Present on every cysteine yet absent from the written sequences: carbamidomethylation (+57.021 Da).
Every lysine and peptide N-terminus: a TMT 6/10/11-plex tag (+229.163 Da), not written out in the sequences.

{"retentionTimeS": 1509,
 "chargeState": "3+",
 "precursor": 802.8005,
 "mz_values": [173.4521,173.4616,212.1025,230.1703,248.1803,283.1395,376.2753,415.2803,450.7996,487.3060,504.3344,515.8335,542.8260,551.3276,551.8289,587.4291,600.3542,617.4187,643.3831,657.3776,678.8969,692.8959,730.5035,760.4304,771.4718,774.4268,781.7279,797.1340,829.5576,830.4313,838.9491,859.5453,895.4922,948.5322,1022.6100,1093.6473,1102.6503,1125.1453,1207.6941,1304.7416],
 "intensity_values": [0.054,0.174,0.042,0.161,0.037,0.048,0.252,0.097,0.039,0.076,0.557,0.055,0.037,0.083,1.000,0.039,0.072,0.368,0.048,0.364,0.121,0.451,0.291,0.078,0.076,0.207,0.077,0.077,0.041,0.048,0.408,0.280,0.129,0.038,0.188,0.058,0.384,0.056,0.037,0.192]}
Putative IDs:
* KLEASDPNAYELIQK - 0.99
Precursor mass error: +0.9 ppm | Bonds covered: 12 of 14 | Neutral mass: 2405.380 Da | Residues the ladder does not order: L2-E3, S5-D6
Ions assigned: 212.1025 internal PN, 230.1703 cleaved tag, 283.1395 internal PNA, 376.2753 y1, 415.2803 b3^2+, 450.7996 b4^2+, 487.3060 y2-NH3, 504.3344 y2, 542.8260 b6-H2O^2+, 551.8289 b6^2+, 587.4291 b1, 600.3542 b7^2+, 617.4187 y3, 657.3776 b8^2+, 692.8959 b9^2+, 730.5035 y4, 774.4268 b10^2+, 829.5576 b3, 830.4313 b11-NH3^2+, 838.9491 b11^2+, 859.5453 y5, 895.4922 b12^2+, 1022.6100 y6, 1093.6473 y7, 1102.6503 b6, 1207.6941 y8, 1304.7416 y9

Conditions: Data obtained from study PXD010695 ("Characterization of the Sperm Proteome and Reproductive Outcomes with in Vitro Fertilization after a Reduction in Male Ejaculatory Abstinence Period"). Taxon: Homo sapiens. Conditions of this sample: material: sperm from semen; clinical group: normal. Digested with trypsin. These are HCD spectra acquired on Orbitrap Fusion.